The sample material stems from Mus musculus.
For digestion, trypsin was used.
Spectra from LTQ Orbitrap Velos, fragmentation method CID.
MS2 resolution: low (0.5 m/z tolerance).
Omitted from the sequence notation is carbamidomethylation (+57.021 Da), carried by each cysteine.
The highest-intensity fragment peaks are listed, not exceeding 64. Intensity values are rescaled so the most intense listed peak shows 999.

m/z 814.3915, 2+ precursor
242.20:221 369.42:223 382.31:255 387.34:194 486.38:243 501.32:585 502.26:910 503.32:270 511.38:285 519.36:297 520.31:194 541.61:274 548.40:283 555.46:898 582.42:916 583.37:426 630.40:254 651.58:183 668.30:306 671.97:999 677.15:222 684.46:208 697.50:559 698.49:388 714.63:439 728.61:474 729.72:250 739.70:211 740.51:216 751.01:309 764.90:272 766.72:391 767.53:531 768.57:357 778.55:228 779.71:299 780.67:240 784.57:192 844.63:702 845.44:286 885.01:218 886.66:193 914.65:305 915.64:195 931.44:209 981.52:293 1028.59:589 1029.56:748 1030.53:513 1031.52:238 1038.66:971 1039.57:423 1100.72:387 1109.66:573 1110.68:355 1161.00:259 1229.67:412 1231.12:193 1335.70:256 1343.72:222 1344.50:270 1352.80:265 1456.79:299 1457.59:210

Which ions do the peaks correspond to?
382.31,y3
511.38,y4
582.42,y5
697.50,y6
844.63,y7
981.52,y8
1038.66,y9
1109.66,y10
555.46,y10^2
1352.80,y12
677.15,y12^2
519.36,b4
784.57,b7
931.44,b8
1335.70,y12-NH3
387.34,b3-NH3
501.32,b4-H2O
502.26,b4-NH3
630.40,b6-NH3
1029.56,b9-NH3
1343.72,b12-NH3
1456.79,b13-NH3
503.32,b4-NH3 iso1
583.37,y5 iso1
845.44,y7 iso1
1030.53,b9-NH3 iso1
1039.57,y9 iso1
1110.68,y10 iso1

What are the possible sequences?
QFQDAGHFDAENIK[+8.0142]
Probability correct: 0.99

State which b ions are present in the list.
b4, b7 and b8.

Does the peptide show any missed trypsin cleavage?
There are none.

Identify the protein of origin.
Spectrin alpha chain, non-erythrocytic 1 (Sptan1, P16546), residues 743 to 756.

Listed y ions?
y3, y4, y5, y6, y7, y8, y9, y10 and y12.